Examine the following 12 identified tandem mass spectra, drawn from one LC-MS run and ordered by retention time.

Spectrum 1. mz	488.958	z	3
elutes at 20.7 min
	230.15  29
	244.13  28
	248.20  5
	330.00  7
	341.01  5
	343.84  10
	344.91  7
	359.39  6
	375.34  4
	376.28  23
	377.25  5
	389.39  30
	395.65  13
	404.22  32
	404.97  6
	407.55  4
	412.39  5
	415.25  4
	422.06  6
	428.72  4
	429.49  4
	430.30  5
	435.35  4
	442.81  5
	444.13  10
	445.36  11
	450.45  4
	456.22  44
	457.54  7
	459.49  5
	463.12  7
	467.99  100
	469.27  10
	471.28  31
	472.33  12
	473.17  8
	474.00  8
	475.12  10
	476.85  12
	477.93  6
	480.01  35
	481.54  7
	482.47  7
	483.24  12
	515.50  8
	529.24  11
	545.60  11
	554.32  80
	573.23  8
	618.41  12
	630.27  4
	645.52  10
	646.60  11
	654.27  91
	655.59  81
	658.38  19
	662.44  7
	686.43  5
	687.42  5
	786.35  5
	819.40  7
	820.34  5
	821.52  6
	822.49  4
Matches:
* (tmt)-EK(ac)EQFRK(tmt) - 90%
Monoisotopic mass: 1463.8502 Da; Species: Homo sapiens; Observed mass: 1463.852 Da
Matched peaks:
ion	m/z
y1 +K(tmt)	376.28
y4++ +QFR	404.22
y5++ +E	469.27
y6++ +K(ac)	554.32
b2 +(tmt)-EK(ac)	529.24
b3 +E	658.38
b4 +Q	786.35
b6++ +FR	545.60
p-H2O+++	483.24
y1 isotope	377.25

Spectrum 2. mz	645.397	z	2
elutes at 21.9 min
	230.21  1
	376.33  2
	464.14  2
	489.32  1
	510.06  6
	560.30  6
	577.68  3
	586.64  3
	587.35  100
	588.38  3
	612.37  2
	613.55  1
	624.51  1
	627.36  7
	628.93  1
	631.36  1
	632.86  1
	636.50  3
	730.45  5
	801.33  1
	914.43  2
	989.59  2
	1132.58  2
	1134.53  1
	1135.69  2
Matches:
* (tmt)-ASGDAK(ac)IK(tmt) - 90%
Monoisotopic mass: 1288.7756 Da; Species: Homo sapiens; Observed mass: 1288.779 Da
Matched peaks:
ion	m/z
y1 +K(tmt)	376.33
y2 +I	489.32
y4 +AK(ac)	730.45
b4	560.30
b5 +A	631.36
p-H2O++	636.50

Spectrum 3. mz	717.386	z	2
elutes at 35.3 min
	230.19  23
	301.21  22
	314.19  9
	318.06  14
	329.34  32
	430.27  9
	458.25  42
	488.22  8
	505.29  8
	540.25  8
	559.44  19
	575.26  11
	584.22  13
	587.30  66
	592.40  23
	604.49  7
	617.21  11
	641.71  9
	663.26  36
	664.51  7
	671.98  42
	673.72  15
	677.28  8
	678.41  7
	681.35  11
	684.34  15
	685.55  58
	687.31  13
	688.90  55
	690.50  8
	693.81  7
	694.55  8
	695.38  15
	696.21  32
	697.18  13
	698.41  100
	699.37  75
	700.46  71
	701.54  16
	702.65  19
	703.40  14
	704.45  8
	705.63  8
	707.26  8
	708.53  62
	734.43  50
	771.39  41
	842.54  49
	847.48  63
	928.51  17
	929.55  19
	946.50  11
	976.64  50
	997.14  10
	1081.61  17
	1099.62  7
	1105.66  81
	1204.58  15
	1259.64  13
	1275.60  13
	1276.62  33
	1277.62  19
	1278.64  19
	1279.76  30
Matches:
* (tmt)-VEEIAASK(ac)C(cam)R - 99%
Monoisotopic mass: 1432.7547 Da; Species: Homo sapiens; Observed mass: 1432.757 Da
Matched peaks:
ion	m/z
y3 +K(ac)C(cam)R	505.29
y4 +S	592.40
y5 +A	663.26
y6 +A	734.43
y7 +I	847.48
y8 +E	976.64
y9 +E	1105.66
b1 +(tmt)-V	329.34
b2 +E	458.25
b3 +E	587.30
b5 +IA	771.39
b6 +A	842.54
b7 +S	929.55
b8 +K(ac)	1099.62
b9 +C(cam)	1259.64
y3-NH3	488.22
y4-NH3	575.26
b8-H2O	1081.61
a1	301.21
a2	430.27
a3	559.44
p-H2O++	708.53

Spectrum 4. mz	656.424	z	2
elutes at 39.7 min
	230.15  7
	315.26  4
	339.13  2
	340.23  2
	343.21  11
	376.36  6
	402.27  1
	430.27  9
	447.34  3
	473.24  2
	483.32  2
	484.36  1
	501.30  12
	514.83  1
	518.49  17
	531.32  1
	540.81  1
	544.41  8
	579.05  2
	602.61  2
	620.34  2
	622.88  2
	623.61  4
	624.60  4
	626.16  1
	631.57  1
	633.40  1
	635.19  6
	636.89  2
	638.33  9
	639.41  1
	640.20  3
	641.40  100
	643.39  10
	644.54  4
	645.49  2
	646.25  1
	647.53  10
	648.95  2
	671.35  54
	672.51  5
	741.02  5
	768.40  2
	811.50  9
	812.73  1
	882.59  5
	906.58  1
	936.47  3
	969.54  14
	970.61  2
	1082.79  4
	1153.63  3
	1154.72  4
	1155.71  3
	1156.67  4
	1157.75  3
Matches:
* (tmt)-LSAK(ac)PPAK(tmt) - 99%
Monoisotopic mass: 1310.8328 Da; Species: Homo sapiens; Observed mass: 1310.833 Da
Matched peaks:
ion	m/z
y1 +K(tmt)	376.36
y2 +A	447.34
y3 +P	544.41
y4 +P	641.40
y5 +K(ac)	811.50
y6 +A	882.59
y7 +S	969.54
b1 +(tmt)-L	343.21
b2 +S	430.27
b3 +A	501.30
b4 +K(ac)	671.35
b7 +PPA	936.47
b3-H2O	483.32
a1	315.26
a3	473.24
a4	643.39
p-H2O++	647.53
b4 isotope	672.51
y7 isotope	970.61

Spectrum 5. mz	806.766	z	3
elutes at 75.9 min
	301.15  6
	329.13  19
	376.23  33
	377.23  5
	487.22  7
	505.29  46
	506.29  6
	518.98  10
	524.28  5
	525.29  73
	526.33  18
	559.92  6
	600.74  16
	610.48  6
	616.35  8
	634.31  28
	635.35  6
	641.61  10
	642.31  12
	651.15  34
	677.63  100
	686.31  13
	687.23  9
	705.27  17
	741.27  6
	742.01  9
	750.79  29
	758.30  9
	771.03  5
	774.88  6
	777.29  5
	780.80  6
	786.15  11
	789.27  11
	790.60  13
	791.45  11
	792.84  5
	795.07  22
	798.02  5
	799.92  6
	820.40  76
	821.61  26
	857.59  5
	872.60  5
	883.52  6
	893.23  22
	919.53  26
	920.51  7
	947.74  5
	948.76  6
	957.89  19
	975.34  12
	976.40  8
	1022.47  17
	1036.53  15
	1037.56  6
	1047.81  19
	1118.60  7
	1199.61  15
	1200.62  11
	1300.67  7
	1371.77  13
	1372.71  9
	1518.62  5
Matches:
* (tmt)-VPVPEDK(ac)YTAQVDAEEK(tmt) - 99%
Monoisotopic mass: 2417.2732 Da; Species: Homo sapiens; Observed mass: 2417.276 Da
Matched peaks:
ion	m/z
y1 +K(tmt)	376.23
y2 +E	505.29
y3 +E	634.31
y4 +A	705.27
y5 +D	820.40
y6 +V	919.53
y7++ +Q	524.28
y8 +A	1118.60
y8++	559.92
y9++ +T	610.48
b1 +(tmt)-V	329.13
b3 +PV	525.29
b7	1036.53
b7++	518.98
b8 +Y	1199.61
b8++	600.74
b9 +T	1300.67
b9++	651.15
b10 +A	1371.77
b10++	686.31
b11++ +Q	750.79
b12++ +V	799.92
b13++ +D	857.59
b14++ +A	893.23
b15++ +E	957.89
b16++ +E	1022.47
y2-H2O	487.22
y3-H2O	616.35
b11-H2O++	741.27
a1	301.15
b9-NH3++ or b9-H2O++	642.31
y1 isotope	377.23
y2 isotope	506.29
b3 isotope	526.33
y3 isotope	635.35
y6 isotope	920.51
b7 isotope	1037.56
b8 isotope	1200.62
b10 isotope	1372.71

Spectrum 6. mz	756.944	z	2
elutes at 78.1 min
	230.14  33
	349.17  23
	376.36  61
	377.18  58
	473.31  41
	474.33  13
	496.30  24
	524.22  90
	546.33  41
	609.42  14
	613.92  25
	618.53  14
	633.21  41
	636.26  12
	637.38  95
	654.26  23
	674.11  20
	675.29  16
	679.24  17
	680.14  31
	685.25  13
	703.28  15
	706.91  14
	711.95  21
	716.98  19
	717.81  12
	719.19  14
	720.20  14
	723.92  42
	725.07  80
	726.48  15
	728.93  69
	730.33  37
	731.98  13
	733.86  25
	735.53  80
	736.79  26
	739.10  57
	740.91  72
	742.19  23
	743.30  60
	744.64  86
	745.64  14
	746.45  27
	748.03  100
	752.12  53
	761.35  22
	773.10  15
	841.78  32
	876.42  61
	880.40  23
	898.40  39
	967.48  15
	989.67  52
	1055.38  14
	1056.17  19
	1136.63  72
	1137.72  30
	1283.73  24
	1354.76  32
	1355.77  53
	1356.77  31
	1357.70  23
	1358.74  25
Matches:
* (tmt)-FFIDQSK(ac)K(tmt) - 99%
Monoisotopic mass: 1511.8754 Da; Species: Homo sapiens; Observed mass: 1511.873 Da
Matched peaks:
ion	m/z
y1 +K(tmt)	376.36
y2 +K(ac)	546.33
y4 +QS	761.35
y5 +D	876.42
y6 +I	989.67
y7 +F	1136.63
b2 +(tmt)-FF	524.22
b3 +I	637.38
b5 +DQ	880.40
b6 +S	967.48
a1	349.17
a2	496.30
a3	609.42
p-H2O++	748.03
y7 isotope	1137.72

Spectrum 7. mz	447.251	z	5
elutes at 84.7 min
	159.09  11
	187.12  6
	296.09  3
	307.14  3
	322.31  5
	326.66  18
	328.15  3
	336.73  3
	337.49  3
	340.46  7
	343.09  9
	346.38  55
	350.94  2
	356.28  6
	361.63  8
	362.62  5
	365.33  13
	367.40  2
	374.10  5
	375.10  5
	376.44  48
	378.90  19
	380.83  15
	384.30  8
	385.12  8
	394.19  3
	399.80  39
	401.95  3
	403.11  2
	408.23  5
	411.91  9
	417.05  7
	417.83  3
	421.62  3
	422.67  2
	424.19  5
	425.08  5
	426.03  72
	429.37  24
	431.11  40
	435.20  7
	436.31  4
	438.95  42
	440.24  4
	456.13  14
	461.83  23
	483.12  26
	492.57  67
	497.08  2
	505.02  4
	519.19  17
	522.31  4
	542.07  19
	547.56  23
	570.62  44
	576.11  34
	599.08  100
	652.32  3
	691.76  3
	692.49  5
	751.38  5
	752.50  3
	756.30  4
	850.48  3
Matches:
* (tmt)-HTIAVVWGGVNIPHSPYR - 99%
Monoisotopic mass: 2231.2166 Da; Species: Homo sapiens; Observed mass: 2231.219 Da
Matched peaks:
ion	m/z
y4	522.31
y6 +PH	756.30
y6++	378.90
y8++ +NI	492.57
y9++ +V	542.07
y10++ +G	570.62
y10+++	380.83
y11++ +G	599.08
y11+++	399.80
y12+++ +W	461.83
b4	652.32
b4++	326.66
b5 +V	751.38
b5++	376.44
b6 +V	850.48
b6++	426.03
b7++ +W	519.19
b8++ +G	547.56
b9++ +G	576.11
a2	440.24
Imm-W	159.09
b5 isotope	752.50

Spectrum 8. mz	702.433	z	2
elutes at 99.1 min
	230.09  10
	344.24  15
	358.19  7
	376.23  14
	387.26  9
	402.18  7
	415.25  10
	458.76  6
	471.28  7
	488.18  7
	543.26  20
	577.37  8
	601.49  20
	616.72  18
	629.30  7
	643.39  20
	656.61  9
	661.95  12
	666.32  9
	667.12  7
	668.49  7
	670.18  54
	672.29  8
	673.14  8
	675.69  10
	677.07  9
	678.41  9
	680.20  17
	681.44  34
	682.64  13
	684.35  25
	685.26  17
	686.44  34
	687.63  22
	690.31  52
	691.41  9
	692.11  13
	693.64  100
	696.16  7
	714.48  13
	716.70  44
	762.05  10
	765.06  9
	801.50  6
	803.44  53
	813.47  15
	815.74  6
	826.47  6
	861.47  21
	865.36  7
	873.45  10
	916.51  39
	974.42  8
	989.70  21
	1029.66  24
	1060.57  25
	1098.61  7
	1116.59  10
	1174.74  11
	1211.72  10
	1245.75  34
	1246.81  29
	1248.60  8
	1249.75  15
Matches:
* (tmt)-NAQFIIISLR - 99%
Monoisotopic mass: 1402.8499 Da; Species: Homo sapiens; Observed mass: 1402.851 Da
Matched peaks:
ion	m/z
y4	488.18
y5 +I	601.49
y6 +I	714.48
y7 +F	861.47
y8 +Q	989.70
y9 +A	1060.57
b1 +(tmt)-N	344.24
b2 +A	415.25
b3 +Q	543.26
b4 +F	690.31
b5 +I	803.44
b6 +I	916.51
b7 +I	1029.66
b8 +S	1116.59
y3-NH3	358.19
y4-NH3	471.28
b4-H2O	672.29
b8-H2O	1098.61
b9-H2O	1211.72
a2	387.26
p-H2O++	693.64
b4 isotope	691.41

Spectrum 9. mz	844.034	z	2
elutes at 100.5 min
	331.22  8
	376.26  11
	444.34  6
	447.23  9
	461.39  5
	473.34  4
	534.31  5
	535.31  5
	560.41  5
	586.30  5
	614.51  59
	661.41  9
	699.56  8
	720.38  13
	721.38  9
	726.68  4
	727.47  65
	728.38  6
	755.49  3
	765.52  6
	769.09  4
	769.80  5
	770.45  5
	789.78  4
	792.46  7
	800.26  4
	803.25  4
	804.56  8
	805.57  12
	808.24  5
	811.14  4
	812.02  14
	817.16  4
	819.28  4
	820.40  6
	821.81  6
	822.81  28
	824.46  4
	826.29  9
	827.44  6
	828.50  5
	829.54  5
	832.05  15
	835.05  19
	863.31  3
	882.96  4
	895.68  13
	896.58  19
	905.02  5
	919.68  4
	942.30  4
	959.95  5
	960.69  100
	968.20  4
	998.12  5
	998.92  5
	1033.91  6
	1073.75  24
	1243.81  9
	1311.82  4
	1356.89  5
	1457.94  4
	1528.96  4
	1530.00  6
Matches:
* (tmt)-TLK(ac)IPAMTIAK(tmt) - 99%
Monoisotopic mass: 1686.0519 Da; Species: Homo sapiens; Observed mass: 1686.053 Da
Matched peaks:
ion	m/z
y1 +K(tmt)	376.26
y2 +A	447.23
y3 +I	560.41
y4 +T	661.41
y5 +M	792.46
y7 +PA	960.69
y8 +I	1073.75
y9 +K(ac)	1243.81
y10 +L	1356.89
b1 +(tmt)-T	331.22
b2 +L	444.34
b3 +K(ac)	614.51
b4 +I	727.47
b5 +P	824.46
b6 +A	895.68
b10	1311.82
a3	586.30
a4	699.56
p-H2O++	835.05
b4 isotope	728.38

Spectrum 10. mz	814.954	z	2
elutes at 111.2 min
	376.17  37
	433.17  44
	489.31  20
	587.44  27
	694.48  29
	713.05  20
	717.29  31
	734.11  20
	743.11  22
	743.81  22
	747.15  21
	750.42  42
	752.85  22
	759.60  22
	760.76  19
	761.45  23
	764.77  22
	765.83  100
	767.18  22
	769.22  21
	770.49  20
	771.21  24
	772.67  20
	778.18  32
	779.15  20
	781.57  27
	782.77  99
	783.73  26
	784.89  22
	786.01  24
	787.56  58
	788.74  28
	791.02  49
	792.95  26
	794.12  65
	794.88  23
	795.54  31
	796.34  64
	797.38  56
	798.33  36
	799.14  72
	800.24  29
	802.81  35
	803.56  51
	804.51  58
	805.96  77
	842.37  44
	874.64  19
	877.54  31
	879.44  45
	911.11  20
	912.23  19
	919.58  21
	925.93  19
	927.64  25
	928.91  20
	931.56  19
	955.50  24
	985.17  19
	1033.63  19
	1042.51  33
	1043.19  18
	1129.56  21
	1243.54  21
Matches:
* (tmt)-GVNSYPSLFIFR - 90%
Monoisotopic mass: 1627.8925 Da; Species: Homo sapiens; Observed mass: 1627.893 Da
Matched peaks:
ion	m/z
y7	879.44
y8 +Y	1042.51
y9 +S	1129.56
y10 +N	1243.54
b4	587.44
b5 +Y	750.42
p-H2O++	805.96

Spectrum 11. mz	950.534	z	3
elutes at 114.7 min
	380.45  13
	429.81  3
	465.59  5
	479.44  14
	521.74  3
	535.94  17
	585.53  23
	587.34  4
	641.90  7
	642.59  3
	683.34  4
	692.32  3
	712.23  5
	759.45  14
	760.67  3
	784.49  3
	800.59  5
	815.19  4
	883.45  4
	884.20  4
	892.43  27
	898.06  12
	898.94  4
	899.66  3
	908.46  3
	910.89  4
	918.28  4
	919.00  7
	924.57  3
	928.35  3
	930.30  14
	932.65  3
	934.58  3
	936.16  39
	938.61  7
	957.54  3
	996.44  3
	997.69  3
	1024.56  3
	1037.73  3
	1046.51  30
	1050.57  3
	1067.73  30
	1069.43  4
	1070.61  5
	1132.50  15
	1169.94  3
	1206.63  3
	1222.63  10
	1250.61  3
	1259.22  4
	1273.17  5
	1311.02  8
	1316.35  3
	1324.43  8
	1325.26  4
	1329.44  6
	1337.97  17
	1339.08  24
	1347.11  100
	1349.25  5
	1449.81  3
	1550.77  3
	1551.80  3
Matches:
* (tmt)-K(tmt)GDVVIVLTGWRPGSGFTNTMR - 99%
Monoisotopic mass: 2848.5787 Da; Species: Homo sapiens; Observed mass: 2848.580 Da
Matched peaks:
ion	m/z
y10	1067.73
y14++	784.49
y18++	996.44
y19++ +V	1046.51
y21++ +GD	1132.50
b1 +(tmt)-K(tmt)	587.34
b3 +GD	759.45
b3++	380.45
b4++ +V	429.81
b5 +V	957.54
b5++	479.44
b6 +I	1070.61
b6++	535.94
b7 +V	1169.94
b7++	585.53
b8++ +L	641.90
b12++	892.43
b19++	1222.63
b21++ +TM	1337.97

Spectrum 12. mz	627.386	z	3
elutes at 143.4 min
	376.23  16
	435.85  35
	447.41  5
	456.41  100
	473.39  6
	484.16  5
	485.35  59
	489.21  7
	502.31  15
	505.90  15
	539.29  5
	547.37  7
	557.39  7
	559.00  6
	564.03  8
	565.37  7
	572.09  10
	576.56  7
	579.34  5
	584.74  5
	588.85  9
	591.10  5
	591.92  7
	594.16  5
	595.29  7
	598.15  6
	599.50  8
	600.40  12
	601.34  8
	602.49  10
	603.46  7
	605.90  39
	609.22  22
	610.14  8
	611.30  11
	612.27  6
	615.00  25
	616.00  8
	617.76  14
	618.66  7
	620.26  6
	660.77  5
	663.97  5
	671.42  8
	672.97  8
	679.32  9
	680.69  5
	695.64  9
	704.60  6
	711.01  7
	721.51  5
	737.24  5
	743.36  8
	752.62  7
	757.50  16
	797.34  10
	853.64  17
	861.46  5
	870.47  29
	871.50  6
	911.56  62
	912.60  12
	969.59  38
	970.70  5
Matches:
* (tmt)-LDADLLVPASVK(ac)VLR - 99%
Monoisotopic mass: 1879.1345 Da; Species: Homo sapiens; Observed mass: 1879.136 Da
Matched peaks:
ion	m/z
y4	557.39
y6 +SV	743.36
y8 +PA	911.56
y8++	456.41
y9++ +V	505.90
b5	757.50
b6 +L	870.47
b6++	435.85
b7 +V	969.59
b7++	485.35
b14++	853.64
b6 isotope	871.50
y8 isotope	912.60
b7 isotope	970.70

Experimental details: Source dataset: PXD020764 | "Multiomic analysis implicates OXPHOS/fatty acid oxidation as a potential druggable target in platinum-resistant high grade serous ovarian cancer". Biological source: Homo sapiens. Digestion was done with trypsin. Fragmentation by CID; spectra measured on Orbitrap Fusion. Fragment masses are of low resolution, good to about 0.5 m/z.